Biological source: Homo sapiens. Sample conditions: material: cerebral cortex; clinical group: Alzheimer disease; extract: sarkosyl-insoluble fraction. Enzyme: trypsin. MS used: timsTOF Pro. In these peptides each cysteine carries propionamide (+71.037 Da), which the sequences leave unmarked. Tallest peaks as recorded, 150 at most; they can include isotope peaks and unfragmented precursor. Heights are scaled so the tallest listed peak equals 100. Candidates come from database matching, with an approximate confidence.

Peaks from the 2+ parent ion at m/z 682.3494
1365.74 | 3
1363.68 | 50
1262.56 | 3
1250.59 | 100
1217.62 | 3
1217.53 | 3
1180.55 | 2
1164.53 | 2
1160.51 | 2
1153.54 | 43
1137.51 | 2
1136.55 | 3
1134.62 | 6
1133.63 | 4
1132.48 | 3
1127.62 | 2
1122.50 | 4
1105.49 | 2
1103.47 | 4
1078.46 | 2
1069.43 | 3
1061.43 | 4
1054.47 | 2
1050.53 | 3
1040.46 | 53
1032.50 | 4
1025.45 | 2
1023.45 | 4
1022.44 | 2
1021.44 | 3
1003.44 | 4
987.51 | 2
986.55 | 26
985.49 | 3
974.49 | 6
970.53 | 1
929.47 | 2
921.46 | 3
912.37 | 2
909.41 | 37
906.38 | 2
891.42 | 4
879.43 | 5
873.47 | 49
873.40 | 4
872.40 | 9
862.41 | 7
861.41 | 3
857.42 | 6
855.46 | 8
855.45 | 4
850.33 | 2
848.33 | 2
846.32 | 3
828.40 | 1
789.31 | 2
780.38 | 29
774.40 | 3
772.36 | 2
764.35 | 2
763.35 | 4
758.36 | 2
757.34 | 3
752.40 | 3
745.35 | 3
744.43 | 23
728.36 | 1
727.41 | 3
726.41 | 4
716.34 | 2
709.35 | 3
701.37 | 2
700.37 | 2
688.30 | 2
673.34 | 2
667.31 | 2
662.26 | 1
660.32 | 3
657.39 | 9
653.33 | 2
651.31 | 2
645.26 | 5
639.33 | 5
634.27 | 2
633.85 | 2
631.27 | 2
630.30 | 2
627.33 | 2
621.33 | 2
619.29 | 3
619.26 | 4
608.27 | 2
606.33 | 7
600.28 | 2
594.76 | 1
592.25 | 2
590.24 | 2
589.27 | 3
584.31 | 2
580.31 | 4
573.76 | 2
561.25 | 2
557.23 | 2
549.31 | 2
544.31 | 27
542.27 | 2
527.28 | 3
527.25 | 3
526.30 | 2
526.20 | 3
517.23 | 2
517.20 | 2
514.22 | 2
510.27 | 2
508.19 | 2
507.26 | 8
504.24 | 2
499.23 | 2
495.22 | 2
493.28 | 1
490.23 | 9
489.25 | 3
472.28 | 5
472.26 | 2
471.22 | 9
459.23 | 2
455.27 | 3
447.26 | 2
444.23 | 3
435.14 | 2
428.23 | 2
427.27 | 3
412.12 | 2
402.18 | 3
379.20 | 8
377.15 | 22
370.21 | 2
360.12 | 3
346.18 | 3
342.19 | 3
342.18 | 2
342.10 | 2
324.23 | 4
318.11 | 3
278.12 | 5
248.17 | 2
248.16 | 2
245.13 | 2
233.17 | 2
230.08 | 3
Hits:
1. LPLMECVQMTK [very strong]
Calculated mass: 1362.6710 Da
Mass error: +9.7 ppm
Explained intensity: 46%
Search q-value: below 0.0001
Source protein: ATP-dependent 6-phosphofructokinase, liver type (PFKL, P17858)
Neutral mass: 1362.684 Da
Order taken from the database: T10-K11
Annotated peaks: 1250.59 y10, 1040.46 y8, 1363.68 precursor, 1153.54 y9, 909.41 y7, 780.38 y6, 490.23 y4-NH3, 471.22 int(PLME), 379.20 y3, 507.26 y4, 606.33 y5, 857.42 b7, 324.23 b3, 763.35 y6-NH3, 891.42 y7-H2O, 1023.45 y8-NH3, 985.49 b8, 342.19 int(PLM), 427.27 a4, 455.27 b4, 489.25 y4-H2O, 402.18 int(CVQ), 764.35 y6-NH3 iso1, 435.14 int(MEC), 758.36 b6, 245.13 int(LM), 248.16 y2, 673.34 precursor-H2O²⁺, 584.31 b5
Apparently also in the isolation window: NDFIESLPNSVK (2+), giving 230.08 b2, 377.15 b3, 447.26 y4, 544.31 y5, 657.39 y6, 744.43 y7, 873.47 y8, 986.55 y9, 1133.63 y10